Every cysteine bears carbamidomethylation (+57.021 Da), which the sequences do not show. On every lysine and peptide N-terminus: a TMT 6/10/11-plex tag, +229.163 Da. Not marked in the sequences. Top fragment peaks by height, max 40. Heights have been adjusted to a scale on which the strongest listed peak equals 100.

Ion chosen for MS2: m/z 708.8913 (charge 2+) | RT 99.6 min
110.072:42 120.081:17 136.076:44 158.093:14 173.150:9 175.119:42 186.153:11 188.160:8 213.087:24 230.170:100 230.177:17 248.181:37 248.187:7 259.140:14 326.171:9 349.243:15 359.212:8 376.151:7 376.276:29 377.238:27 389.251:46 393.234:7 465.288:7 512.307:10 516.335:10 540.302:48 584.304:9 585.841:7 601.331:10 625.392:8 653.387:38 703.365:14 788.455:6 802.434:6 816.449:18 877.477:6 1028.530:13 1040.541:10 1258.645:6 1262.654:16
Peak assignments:
* 120.081 = imm(F)
* 136.076 = imm(Y)
* 158.093 = y1-NH3
* 175.119 = y1
* 213.087 = PD internal
* 230.170 = cleaved tag
* 259.140 = y2-NH3
* 326.171 = PDI internal
* 349.243 = a1
* 376.151 = YPD internal
* 377.238 = b1
* 389.251 = y3
* 512.307 = a2
* 540.302 = b2
* 584.304 = y5-NH3
* 601.331 = y5
* 625.392 = a3
* 653.387 = b3
* 788.455 = a4
* 816.449 = b4
* 877.477 = y7
* 1028.530 = b6
* 1040.541 = y8
Call: FYLYPDITR
Reliability: 99%
Chemical formula: C66[13C]4H102N13[15N]O17; Precursor mass error: +2.0 ppm; Bond coverage: 6 of 8

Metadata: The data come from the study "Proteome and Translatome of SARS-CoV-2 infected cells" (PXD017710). The sample originates from Homo sapiens. Experimental condition: run type: fraction series; material: cells; fraction: 6. Digestion: trypsin. The mass spectrometer used was Q Exactive HF, with HCD as the fragmentation method.